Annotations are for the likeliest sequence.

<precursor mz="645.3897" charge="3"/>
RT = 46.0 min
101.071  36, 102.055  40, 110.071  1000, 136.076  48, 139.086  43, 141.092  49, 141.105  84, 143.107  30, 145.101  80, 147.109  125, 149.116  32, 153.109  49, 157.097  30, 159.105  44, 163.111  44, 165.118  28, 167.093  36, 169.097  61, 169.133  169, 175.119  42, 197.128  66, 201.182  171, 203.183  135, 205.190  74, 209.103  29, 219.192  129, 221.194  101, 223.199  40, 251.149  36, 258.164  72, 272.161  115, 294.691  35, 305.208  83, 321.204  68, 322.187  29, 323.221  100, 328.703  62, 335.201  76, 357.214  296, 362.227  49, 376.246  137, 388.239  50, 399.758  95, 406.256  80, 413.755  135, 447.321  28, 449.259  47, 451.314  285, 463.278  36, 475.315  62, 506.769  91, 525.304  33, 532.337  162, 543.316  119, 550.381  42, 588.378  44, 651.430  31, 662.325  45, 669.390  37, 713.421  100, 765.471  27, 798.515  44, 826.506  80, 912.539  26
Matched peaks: 451.314 y1, 550.381 y2, 651.430 y3, 765.471 y4, 912.539 y5, 406.256 b1, 543.316 b2, 272.161 b2++, 328.703 b3++, 713.421 b4, 357.214 b4++, 826.506 b5, 413.755 b5++, 525.304 b2-H2O, 169.133 PV-CO internal, 197.128 PV internal, 251.149 HL internal, 110.071 imm H, 305.208 cleaved tag
Putative peptide: (itraq8)-THLGLPVFNTVK(itraq8) (near certain, 99%)
PTMs: an iTRAQ 8-plex tag on the N-terminus and an iTRAQ 8-plex tag on K12
Elemental formula: C76[13C]14H148N22[15N]2O22
Calculated mass: 1933.1610 Da
Error: -7.1 ppm
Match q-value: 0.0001
Protein: Succinate--CoA ligase [ADP/GDP-forming] subunit alpha, mitochondrial (SUCLG1, A0A452FEZ4)
Location: 143-154
Precursor neutral mass: 1933.147 Da
Residues whose order the peaks leave open: P6-V7

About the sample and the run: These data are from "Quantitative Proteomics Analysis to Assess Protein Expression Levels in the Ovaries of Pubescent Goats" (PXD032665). Sample organism: Capra hircus. Conditions of this sample: strain: Anhui white goat; material: ovary; itraq mix: prepubertal and pubertal ovaries. Digestion: trypsin. Data were collected on Q Exactive HF.